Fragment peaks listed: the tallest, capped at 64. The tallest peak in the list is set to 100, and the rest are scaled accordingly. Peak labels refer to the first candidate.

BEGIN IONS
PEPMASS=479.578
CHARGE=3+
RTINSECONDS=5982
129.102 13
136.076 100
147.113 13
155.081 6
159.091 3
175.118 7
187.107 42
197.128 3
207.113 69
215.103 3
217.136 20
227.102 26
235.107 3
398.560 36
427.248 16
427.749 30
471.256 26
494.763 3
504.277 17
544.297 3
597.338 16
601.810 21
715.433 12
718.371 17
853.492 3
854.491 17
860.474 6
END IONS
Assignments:
136.076	imm Y
207.113	a2
187.107	int DV-CO
601.810	y10^2
147.113	y1
129.102	y1-H2O
494.763	y8^2
215.103	int DV
544.297	y9^2
159.091	imm W
235.107	b2
Proposed peptide: AYDVNNGKELWK - 90%
PTMs: none
Chemical formula: C65H97N17O20
Calculated mass: 1435.7096 Da
Bond coverage: 4 of 11
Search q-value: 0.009
Protein match: Quinoprotein glucose dehydrogenase (gcd, Q88MX4)
Taxon: Pseudomonas putida
Precursor neutral mass: 1435.712 Da
Order not fixed by the main ion series: A1-Y2, N5-W11

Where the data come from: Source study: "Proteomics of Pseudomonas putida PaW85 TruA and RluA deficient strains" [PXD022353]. Organism: Pseudomonas putida KT2440. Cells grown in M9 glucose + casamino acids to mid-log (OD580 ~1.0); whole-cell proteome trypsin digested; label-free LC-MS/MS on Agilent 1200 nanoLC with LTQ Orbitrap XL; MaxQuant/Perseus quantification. The sample: strain: PaW85 (KT2440 isogenic); material: whole cells; genotype: wild type; medium: M9 glucose + casamino acids; time: mid-log phase. Enzyme: trypsin. For these measurements the instrument was LTQ Orbitrap XL.